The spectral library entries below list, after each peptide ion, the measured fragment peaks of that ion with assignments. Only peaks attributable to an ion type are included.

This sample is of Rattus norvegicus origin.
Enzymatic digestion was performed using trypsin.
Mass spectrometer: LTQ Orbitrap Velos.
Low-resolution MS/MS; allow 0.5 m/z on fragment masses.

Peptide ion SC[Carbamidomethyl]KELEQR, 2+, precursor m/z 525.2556
BEGIN PEAKS
	175.14 94 = y(1)
	248.07 292 = b(2)
	303.18 704 = y(2)
	376.17 109 = b(3)
	401.79 347 = y(6)^2
	432.17 272 = y(3)
	505.26 291 = b(4)
	516.49 1000 = p-H2O^2
	545.29 505 = y(4)
	546.42 132 = y(4) 13C
	618.28 98 = b(5)
	656.31 140 = y(5)-H2O
	674.32 952 = y(5)
	675.34 262 = y(5) 13C
	719.32 107 = a(6)
	729.32 82 = b(6)-H2O
	747.32 443 = b(6)
	748.31 160 = b(6) 13C
	802.43 675 = y(6)
	803.41 244 = y(6) 13C
END PEAKS
Reliability: 99%

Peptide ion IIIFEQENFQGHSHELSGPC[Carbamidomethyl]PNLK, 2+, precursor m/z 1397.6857
BEGIN PEAKS
	471.36 215 = y(4)
	728.37 195 = y(6)
	785.38 637 = y(7)
	786.55 172 = y(7) 13C
	855.57 180 = b(7)-H2O
	872.50 685 = y(8)
	985.63 563 = y(9)
	986.66 211 = y(9) 13C
	1114.71 299 = y(10)
	1117.54 131 = b(9)-NH3
	1134.72 177 = b(9)
	1228.36 220 = y(21)^2
	1251.67 702 = y(11)
	1252.55 209 = y(11) 13C
	1338.67 1000 = y(12)
	1339.67 264 = y(12) 13C
	1456.64 363 = b(12)
	1457.63 229 = b(12) 13C
	1475.59 292 = y(13)
	1476.59 143 = y(13) 13C
	1532.47 665 = y(14)
	1533.52 339 = y(14) 13C
	1543.64 311 = b(13)
	1660.45 177 = y(15)
	1680.50 358 = b(14)
	1681.53 165 = b(14) 13C
	1807.69 459 = y(16)
	1808.72 191 = y(16) 13C
END PEAKS
Reliability: 99%

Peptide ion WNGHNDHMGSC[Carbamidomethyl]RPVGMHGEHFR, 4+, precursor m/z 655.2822
BEGIN PEAKS
	391.64 172 = y(6)^2
	431.42 144 = b(7)^2
	459.18 269 = y(3)
	609.06 190 = b(5)
	632.53 925 = y(16)^3
	645.41 785 = y(5)
	707.31 234 = b(6)-NH3
	708.72 411 = y(18)^3
	724.35 164 = b(6)
	754.63 431 = y(19)^3
	773.47 1000 = y(20)^3
	811.72 404 = y(21)^3
	814.05 665 = y(14)^2
	844.32 222 = b(7)-NH3 or b(15)-H2O^2
	919.05 240 = b(16)^2
	1136.51 188 = b(10)
END PEAKS
Reliability: 99%

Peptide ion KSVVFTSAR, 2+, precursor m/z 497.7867
BEGIN PEAKS
	175.06 40 = y(1)
	216.11 39 = b(2)
	297.17 34 = b(3)-H2O
	315.23 35 = b(3)
	414.30 61 = b(4)
	434.27 87 = y(4)
	488.96 1000 = p-H2O^2
	581.30 277 = y(5)
	582.32 54 = y(5) 13C
	680.38 214 = y(6)
	681.36 48 = y(6) 13C
	779.44 167 = y(7)
	780.42 46 = y(7) 13C
	848.53 48 = y(8)-H2O
	866.48 496 = y(8)
	867.46 182 = y(8) 13C
END PEAKS
Reliability: 99%